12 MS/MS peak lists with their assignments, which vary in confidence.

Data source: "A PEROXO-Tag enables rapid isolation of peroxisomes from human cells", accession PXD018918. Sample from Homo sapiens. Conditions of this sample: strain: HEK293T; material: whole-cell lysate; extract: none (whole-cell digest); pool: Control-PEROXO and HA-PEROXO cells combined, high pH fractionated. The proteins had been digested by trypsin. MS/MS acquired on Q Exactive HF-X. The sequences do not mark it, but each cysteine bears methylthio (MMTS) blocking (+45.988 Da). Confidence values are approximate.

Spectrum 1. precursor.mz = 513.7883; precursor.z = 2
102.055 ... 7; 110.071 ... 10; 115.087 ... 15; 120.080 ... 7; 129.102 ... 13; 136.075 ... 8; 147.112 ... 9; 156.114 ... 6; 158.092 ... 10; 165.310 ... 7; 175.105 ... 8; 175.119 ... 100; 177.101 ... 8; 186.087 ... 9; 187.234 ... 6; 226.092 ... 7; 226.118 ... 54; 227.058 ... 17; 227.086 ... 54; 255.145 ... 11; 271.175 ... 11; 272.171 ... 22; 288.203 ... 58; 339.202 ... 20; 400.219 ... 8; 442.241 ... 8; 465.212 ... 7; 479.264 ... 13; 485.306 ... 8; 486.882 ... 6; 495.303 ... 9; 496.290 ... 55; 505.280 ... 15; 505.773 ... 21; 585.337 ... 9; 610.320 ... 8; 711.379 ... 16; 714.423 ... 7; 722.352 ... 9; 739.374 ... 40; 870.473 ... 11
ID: RGEVPAELR - 85% / other - 15%
Peaks accounted for: {"imm(E)": 102.055, "y1-NH3": 158.092, "y1": 175.119, "y2-NH3": 271.175, "y2": 288.203, "y3-NH3": 400.219, "b4": 442.241, "p-NH3++": 505.280, "y5": 585.337, "a7": 711.379, "b7-NH3": 722.352, "b7": 739.374, "y8": 870.473}

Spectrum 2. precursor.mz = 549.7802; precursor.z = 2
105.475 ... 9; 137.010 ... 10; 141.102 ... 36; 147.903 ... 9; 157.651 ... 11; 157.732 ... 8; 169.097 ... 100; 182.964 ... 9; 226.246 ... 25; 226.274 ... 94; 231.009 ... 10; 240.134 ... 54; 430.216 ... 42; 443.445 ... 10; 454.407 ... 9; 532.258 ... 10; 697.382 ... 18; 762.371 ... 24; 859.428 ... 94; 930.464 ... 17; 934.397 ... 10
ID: PAAPGGAGNTGTK - 85% / other - 15%
Peaks accounted for: {"a2": 141.102, "b2": 169.097, "b3": 240.134, "y10++": 430.216, "y9": 762.371, "y10": 859.428, "y11": 930.464}

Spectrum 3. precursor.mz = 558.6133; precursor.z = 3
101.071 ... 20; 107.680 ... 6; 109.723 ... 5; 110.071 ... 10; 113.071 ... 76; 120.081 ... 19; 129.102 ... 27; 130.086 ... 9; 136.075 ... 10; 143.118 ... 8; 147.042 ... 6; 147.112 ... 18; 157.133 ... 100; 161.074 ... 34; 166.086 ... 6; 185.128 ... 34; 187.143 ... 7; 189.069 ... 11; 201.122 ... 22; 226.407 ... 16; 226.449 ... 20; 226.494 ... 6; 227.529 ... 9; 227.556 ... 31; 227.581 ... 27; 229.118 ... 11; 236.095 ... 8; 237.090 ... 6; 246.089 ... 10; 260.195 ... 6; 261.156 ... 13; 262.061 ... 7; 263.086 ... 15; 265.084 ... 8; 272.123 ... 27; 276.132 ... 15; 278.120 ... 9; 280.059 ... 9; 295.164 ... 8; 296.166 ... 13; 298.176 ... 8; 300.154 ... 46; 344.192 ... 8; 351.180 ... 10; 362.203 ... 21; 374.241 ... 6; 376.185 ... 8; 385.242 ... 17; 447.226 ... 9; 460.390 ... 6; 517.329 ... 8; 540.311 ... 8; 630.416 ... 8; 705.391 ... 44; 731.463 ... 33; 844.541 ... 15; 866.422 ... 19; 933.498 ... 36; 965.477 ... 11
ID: GMGLVNHVFTEDNLK - 80% / other - 20%
Peaks accounted for: {"imm(H)": 110.071, "imm(F)": 120.081, "y1-H2O": 129.102, "y1-NH3": 130.086, "y1": 147.112, "a2": 161.074, "b2": 189.069, "b3": 246.089, "y2": 260.195, "y3": 374.241, "y7": 866.422}

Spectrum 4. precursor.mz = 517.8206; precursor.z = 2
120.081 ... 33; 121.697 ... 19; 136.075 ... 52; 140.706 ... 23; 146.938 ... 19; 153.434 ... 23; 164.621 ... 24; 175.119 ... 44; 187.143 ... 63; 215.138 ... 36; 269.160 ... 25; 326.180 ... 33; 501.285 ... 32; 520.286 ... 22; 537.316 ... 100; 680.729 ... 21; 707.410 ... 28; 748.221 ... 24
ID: TLIKAYGIR - 50% / other - 50%
Peaks accounted for: {"imm(Y)": 136.075, "y1": 175.119, "a2": 187.143, "b2": 215.138, "y6": 707.410}

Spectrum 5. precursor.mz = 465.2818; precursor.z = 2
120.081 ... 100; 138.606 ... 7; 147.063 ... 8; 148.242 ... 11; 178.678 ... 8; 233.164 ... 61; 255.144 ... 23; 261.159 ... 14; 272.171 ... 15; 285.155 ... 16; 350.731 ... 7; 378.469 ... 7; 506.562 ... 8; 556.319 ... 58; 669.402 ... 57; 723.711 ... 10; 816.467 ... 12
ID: LFIGNLPR - 90%
Peaks accounted for: {"imm(F)": 120.081, "a2": 233.164, "y2-NH3": 255.144, "b2": 261.159, "y2": 272.171, "int(IGN)": 285.155, "y5": 556.319, "y6": 669.402, "y7": 816.467}

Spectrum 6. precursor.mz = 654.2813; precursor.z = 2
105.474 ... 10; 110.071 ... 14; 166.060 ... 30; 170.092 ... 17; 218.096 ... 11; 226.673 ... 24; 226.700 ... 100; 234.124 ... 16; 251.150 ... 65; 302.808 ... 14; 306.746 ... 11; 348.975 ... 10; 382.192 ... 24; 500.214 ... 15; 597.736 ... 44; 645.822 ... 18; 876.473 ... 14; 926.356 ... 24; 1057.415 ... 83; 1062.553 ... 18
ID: IHMGSCAENTAK - 90%
Peaks accounted for: {"imm(H)": 110.071, "b2": 251.150, "b3": 382.192, "y11++": 597.736, "y9": 926.356, "y10": 1057.415}

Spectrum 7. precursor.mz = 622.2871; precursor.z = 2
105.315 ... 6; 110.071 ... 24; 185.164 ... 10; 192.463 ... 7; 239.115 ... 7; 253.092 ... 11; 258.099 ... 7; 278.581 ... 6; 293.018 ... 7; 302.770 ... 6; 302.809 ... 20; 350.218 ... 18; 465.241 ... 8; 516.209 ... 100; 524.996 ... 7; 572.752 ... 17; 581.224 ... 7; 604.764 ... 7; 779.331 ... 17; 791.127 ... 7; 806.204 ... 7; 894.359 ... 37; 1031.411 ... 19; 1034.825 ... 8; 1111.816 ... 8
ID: VLHDAQQQCR - 90%
Peaks accounted for: {"imm(H)": 110.071, "a2": 185.164, "int(HD)": 253.092, "b3": 350.218, "b4": 465.241, "y8++": 516.209, "y9++": 572.752, "y6": 779.331, "y7": 894.359, "y8": 1031.411}

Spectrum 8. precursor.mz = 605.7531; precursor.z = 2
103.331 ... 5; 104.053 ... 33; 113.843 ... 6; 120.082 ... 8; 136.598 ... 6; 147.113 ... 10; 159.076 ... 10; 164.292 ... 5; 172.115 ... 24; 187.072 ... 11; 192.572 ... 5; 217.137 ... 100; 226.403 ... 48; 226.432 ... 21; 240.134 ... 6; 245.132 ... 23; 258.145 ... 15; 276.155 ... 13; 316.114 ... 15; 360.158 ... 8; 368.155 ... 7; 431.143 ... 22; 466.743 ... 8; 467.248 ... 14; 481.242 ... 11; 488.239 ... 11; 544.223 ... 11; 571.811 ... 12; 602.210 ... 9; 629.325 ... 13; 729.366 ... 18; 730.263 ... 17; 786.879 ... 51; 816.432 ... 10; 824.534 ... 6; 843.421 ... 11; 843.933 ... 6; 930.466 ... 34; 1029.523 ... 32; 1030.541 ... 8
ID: (-17.03)-QAANLQDCYR - 90%
Peaks accounted for: {"b4": 368.155, "b5": 481.242, "y4": 602.210, "y5": 730.263}

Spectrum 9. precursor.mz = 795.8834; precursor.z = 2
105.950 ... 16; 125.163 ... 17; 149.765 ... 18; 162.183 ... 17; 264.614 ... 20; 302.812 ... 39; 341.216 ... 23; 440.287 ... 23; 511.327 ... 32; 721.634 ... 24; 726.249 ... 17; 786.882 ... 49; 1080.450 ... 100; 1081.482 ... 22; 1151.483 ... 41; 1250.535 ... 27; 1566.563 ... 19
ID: QVLVAPGNAGTACSEK - 60% / other - 40%
Peaks accounted for: {"b3": 341.216, "b4": 440.287, "b5": 511.327, "p-H2O++": 786.882, "y11": 1080.450, "y12": 1151.483, "y13": 1250.535}

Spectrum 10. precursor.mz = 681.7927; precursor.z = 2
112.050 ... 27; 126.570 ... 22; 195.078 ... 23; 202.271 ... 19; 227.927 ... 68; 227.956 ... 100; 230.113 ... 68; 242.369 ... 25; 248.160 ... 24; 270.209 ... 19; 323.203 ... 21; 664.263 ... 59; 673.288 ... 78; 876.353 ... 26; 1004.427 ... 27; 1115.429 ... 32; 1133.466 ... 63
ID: TQEQCVHNETK - 90%
Peaks accounted for: {"b2": 230.113, "y2": 248.160, "y8": 1004.427, "b9": 1115.429, "y9": 1133.466}

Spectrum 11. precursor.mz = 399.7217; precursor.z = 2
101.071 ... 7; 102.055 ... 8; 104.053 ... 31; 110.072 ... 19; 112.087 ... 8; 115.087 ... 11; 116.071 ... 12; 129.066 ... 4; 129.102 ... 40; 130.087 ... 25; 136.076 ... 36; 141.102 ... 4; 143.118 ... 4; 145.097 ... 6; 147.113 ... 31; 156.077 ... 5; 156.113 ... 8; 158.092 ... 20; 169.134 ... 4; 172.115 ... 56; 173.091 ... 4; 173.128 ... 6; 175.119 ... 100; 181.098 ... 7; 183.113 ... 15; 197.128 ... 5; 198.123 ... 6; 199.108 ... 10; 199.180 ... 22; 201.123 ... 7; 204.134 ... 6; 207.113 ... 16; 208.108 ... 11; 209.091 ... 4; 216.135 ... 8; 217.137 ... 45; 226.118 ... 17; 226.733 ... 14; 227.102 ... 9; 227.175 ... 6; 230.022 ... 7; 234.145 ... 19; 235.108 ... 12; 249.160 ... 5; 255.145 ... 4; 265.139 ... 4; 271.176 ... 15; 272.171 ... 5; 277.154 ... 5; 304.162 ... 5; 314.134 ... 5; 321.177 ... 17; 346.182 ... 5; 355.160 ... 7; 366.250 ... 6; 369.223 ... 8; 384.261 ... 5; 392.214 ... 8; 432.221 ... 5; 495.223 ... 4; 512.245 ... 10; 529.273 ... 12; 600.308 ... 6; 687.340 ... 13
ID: no peptide assigned

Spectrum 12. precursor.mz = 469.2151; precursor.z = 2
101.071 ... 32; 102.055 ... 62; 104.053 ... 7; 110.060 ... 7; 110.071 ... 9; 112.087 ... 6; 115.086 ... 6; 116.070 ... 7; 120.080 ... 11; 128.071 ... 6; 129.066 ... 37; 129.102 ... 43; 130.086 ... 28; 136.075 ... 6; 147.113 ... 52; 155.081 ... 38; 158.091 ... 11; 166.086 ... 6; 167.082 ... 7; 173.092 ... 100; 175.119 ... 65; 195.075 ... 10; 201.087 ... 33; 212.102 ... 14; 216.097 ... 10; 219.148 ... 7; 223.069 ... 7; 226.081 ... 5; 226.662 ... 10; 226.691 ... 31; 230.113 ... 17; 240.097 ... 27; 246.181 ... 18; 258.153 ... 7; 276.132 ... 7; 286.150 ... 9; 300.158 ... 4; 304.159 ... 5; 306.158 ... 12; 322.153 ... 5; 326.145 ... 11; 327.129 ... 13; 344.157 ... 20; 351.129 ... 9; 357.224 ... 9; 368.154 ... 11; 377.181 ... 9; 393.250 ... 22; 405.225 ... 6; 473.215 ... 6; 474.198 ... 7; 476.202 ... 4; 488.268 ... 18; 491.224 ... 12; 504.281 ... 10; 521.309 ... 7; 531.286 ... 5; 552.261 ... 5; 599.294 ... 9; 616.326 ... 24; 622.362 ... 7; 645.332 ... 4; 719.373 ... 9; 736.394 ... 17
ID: unassigned